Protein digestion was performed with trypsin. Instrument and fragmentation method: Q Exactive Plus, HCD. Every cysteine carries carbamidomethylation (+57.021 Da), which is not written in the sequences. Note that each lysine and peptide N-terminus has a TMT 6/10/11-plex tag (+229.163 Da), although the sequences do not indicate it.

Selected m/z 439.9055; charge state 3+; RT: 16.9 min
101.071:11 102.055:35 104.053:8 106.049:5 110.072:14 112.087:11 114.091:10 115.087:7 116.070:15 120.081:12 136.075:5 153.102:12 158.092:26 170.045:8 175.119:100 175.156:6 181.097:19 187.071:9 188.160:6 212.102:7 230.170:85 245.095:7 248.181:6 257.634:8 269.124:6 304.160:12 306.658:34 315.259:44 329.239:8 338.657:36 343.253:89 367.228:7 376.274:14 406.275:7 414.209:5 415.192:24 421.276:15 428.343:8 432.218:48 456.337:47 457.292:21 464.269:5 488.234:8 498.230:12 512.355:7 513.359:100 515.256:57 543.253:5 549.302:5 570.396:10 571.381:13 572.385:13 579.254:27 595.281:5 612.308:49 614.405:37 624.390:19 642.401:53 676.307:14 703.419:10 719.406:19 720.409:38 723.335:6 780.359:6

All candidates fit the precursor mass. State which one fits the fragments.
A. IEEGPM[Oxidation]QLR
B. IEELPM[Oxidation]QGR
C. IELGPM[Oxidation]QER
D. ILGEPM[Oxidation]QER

Candidate D.

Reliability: secure
Identified fragments: imm. Q 101.07 | imm. E 102.06 | imm. M 104.05 | imm. R-NH3 112.09 | y1-NH3 158.09 | y1 175.12 | GE internal 187.07 | tag ion 230.17 | PM[Oxidation] internal 245.10 | y6+++ 269.12 | y2 304.16 | y5-CH4SO++ 306.66 | a1 315.26 | y5++ 338.66 | b1 343.25 | y3-H2O 414.21 | y3-NH3 415.19 | a2 428.34 | y3 432.22 | b2 456.34 | y8++ 488.23 | b3 513.36 | y4-CH4SO 515.26 | y4 579.25 | y5-CH4SO 612.31 | a4 614.41 | b4-H2O 624.39 | b4 642.40 | y5 676.31